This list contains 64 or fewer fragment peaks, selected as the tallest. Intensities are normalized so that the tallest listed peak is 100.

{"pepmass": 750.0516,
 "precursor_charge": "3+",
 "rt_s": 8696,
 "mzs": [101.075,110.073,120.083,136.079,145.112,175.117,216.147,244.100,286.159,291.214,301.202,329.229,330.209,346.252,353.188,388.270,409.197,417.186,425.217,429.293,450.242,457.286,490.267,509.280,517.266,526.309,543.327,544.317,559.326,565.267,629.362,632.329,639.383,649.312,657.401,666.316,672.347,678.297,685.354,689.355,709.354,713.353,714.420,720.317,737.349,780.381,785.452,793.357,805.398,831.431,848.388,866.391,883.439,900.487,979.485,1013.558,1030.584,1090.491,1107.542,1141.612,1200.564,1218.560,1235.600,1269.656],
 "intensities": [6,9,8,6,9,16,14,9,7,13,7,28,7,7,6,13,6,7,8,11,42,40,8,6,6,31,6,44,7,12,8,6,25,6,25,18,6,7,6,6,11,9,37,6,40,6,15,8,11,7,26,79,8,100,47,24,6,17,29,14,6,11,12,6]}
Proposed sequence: [iTRAQ4plex]-ALQSLGADLQQIEATDFQR
ID confidence: secure
Runners-up: none in contention
Chemical formula: C94[13C]3H158N27[15N]O33
Monoisotopic mass: 2247.1617 Da
Precursor error: -12.8 ppm
Protein: Bifunctional (P)ppGpp synthetase/guanosine-3',5'-bis(Diphosphate) 3'-pyrophosphohydrolase (DN052_05465, A0A2W1K7E1)
Location: 503-521
Taxon: Acidithiobacillus ferrooxidans
Residues the ladder does not order: F17-Q18
Assignments: imm(F) at 120.083; y1 at 175.117; b1 at 216.147; b2 at 329.229; a3 at 429.293; y3 at 450.242; b3 at 457.286; b4-H2O at 526.309; b4 at 544.317; y4 at 565.267; b5-H2O at 639.383; b5 at 657.401; y5 at 666.316; b6 at 714.420; y6-NH3 at 720.317; y6 at 737.349; b7 at 785.452; y7-H2O at 848.388; y7 at 866.391; b8 at 900.487; y8 at 979.485; b9 at 1013.558; y9-NH3 at 1090.491; y9 at 1107.542; b10 at 1141.612; y10-NH3 at 1218.560; y10 at 1235.600

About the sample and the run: Source organism: Acidithiobacillus ferrooxidans ATCC 53993. Conditions of this sample: strain: ATCC 53993; material: cells; itraq mix: control (114), adapted to 100 mM CdSO4 (115), 60 min shock in 75 mM CdSO4 (116). Enzymatic digestion was performed using trypsin. Acquisition was done on TripleTOF 5600.